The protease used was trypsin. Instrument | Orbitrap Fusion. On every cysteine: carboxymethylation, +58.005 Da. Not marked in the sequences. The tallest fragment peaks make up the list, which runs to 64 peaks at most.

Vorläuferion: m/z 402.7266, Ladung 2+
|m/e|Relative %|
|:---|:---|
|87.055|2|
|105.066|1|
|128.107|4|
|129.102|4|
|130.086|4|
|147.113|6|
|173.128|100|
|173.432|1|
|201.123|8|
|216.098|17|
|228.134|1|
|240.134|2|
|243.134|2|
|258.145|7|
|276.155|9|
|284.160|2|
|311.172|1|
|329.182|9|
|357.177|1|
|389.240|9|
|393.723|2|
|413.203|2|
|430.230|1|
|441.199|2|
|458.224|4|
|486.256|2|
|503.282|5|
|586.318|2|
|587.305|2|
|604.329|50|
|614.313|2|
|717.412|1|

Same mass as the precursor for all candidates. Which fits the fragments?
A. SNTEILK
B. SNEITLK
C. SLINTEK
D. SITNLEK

Candidate D: SITNLEK. b and y ions with a match: 2 for A, 2 for B, 5 for C and 7 for D.

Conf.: very high
Peak annotations: 147.113 = y1, 276.155 = y2, 389.240 = y3, 503.282 = y4, 604.329 = y5, 717.412 = y6, 201.123 = b2, 129.102 = y1-18, 130.086 = y1-17, 258.145 = y2-18, 486.256 = y4-17, 586.318 = y5-18, 587.305 = y5-17, 284.160 = b3-18, 173.128 = a2, 393.723 = precursor-18^2, 216.098 = internal TN, 228.134 = internal NL, 243.134 = internal LE, 311.172 = internal ITN-18, 329.182 = internal ITN, 357.177 = internal NLE, 458.224 = internal TNLE, 87.055 = N immonium